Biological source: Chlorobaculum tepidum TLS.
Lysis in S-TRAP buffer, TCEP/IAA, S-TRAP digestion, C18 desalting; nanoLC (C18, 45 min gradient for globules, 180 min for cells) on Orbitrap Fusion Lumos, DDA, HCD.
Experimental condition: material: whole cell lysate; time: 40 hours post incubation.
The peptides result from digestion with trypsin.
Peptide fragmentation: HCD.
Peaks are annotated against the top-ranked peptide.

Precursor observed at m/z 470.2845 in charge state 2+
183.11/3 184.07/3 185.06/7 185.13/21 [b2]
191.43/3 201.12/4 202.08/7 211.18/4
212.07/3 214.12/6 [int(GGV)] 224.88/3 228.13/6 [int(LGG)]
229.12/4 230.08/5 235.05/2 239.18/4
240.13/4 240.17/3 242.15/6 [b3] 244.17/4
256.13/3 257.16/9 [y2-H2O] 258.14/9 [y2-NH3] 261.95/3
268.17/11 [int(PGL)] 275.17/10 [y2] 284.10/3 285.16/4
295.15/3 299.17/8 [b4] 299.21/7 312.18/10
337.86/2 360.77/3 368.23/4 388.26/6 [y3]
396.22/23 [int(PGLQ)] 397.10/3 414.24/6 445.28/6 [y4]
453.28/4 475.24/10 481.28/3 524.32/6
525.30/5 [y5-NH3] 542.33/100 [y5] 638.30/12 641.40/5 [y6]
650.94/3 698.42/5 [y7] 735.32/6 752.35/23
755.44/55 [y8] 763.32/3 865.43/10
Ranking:
  ALGGVPGLQK - 0.99
Precursor mass error: -0.5 ppm
Matched intensity: 60%
Backbone bonds with an ion: 7 of 9
Protein: Oxidoreductase, FAD-binding (CT1139, Q8KDB5)
Location: 315-324
Species: Chlorobaculum tepidum
Measured neutral mass: 938.554 Da
Likely co-fragmented peptide: SNNDLLNYYHR, charge 3, m/z 470.23; its peaks: b2 202.08, y2 312.18, y3 475.24, y4 638.30, y5 752.35, y6 865.43